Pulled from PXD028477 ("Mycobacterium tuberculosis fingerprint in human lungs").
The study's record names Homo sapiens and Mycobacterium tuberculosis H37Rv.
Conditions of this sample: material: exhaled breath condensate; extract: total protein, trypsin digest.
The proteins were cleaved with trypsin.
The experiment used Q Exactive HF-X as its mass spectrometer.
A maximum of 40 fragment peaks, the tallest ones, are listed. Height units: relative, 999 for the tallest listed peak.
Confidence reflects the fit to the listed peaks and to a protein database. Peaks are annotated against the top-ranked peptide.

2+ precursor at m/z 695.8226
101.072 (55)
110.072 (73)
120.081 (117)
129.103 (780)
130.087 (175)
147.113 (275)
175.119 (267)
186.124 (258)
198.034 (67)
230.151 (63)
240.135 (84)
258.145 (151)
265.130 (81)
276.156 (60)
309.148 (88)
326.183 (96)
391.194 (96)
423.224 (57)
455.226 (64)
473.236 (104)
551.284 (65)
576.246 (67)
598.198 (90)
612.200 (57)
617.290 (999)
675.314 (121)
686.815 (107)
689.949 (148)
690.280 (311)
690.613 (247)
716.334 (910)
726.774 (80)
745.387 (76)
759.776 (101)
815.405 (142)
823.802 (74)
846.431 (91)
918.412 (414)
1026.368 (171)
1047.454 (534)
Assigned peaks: 175.119 is y1, 716.334 is y6, 815.405 is y7, 918.412 is y8, 1047.454 is y9, 473.236 is b5, 576.246 is b6, 675.314 is b7, 326.183 is b4-H2O, 455.226 is b5-H2O, 686.815 is prec-H2O²⁺
Top candidate: GTGKECVPNSNER [90%]
Modifications: none
Formula: C54H91N19O22S
Theoretical neutral mass: 1389.6307 Da
Share of listed intensity explained: 36%
Cleavages seen: 5 of 12
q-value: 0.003
Protein match: Serotransferrin (TF, Q29443)
Residues: 527-539